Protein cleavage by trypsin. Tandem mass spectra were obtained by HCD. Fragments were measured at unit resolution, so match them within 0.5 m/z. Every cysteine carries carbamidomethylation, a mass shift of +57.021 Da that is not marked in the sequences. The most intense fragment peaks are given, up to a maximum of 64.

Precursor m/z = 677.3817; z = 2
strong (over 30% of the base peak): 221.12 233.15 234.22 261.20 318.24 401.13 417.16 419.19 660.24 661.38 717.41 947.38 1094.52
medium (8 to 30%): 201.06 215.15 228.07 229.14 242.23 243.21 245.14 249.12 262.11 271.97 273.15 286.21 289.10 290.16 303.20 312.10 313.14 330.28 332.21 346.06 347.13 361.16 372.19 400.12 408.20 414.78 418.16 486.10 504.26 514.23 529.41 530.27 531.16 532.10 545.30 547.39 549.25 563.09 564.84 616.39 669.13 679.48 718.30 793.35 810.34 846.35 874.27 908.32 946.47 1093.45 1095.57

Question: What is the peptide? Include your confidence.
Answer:
1) FIFTQTALEKR, probability 0.98

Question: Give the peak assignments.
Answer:
ion	m/z
a2	233.15
b2	261.20
y6	717.41
y2	303.20
y8	946.47
y9	1093.45
y9^2	547.39
b2-H2O	243.21
y4	545.30
b3	408.20
y2-NH3	286.21
y5	616.39

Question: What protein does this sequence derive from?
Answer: UDP-N-acetylmuramate--L-alanine ligase (murC, P40778), residues 36 to 46.

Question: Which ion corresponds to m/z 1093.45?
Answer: The ion y9 gives the peak at m/z 1093.45; it corresponds to the last 9 residues (FTQTALEKR), charge 1+.

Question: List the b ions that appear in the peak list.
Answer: b2 and b3.